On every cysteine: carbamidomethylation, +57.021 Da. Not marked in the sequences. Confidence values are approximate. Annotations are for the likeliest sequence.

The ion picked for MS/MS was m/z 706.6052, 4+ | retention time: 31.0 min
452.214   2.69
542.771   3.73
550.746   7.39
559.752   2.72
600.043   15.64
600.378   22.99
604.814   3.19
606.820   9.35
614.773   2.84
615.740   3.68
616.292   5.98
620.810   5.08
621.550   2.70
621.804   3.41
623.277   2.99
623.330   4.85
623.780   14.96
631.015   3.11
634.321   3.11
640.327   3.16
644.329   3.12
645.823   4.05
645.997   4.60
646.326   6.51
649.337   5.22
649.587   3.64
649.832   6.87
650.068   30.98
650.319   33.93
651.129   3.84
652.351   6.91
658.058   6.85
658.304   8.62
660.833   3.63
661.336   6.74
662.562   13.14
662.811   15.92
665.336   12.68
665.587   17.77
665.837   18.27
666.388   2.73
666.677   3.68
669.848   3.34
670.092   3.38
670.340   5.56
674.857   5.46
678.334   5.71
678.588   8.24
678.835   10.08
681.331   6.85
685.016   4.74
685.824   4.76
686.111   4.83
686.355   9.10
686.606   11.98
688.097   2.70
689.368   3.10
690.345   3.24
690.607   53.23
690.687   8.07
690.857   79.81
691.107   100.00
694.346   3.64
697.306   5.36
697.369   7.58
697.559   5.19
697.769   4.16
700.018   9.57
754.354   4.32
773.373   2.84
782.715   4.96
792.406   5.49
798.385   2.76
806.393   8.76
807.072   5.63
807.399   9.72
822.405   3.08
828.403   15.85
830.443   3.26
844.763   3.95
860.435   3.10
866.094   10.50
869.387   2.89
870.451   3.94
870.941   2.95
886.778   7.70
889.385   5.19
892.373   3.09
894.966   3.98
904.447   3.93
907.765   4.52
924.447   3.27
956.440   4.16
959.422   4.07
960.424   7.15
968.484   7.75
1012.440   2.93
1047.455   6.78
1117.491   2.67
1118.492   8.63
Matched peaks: 956.44 = y8, 542.77 = y9++ +K, 606.82 = y10++ +K, 792.41 = y13++ +ELE, 652.35 = y16+++ +RSK, 690.69 = y17+++ +D, 782.72 = y19+++ +M[Oxidation]E, 828.40 = y20+++ +H, 621.55 = y20++++, 866.09 = y21+++ +I, 678.33 = y22++++ +N, 754.35 = b6, 869.39 = b7 +D, 620.81 = b10++ +RSK, 806.39 = b13++ +ELE, 870.45 = b14++ +K, 623.33 = b15+++ +K, 886.78 = b22+++, 690.61 = precursor-CH4SO++++, 621.80 = y20++++ isotope, 678.59 = y22++++ isotope, 678.84 = y22++++ 2nd isotope, 690.86 = precursor-CH4SO++++ isotope, 691.11 = precursor-CH4SO++++ 2nd isotope
Best candidate: INIHM[Oxidation]EDRSKELEKKEM[Oxidation]EKSGLF 0.90
Modified residues: oxidation on M5 and oxidation on M17; Elemental formula: C120H199N33O41S2; Precursor error: -0.9 ppm; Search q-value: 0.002; Protein: ATP-dependent Clp protease proteolytic subunit (clpP, P42380)

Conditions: Sample: Chlamydomonas reinhardtii. Co-fractionation and crosslinking mass spectrometry to discover conserved protein complexes in Chlamydomonas reinhardtii. A native cell extract was separated by size exclusion chromatography. Each fraction was crosslinked with DSSO and digested with trypsin or chymotrypsin, and each digest was run twice. Proteins were proteolysed with chymotrypsin. These are CID spectra acquired on Orbitrap Fusion Lumos.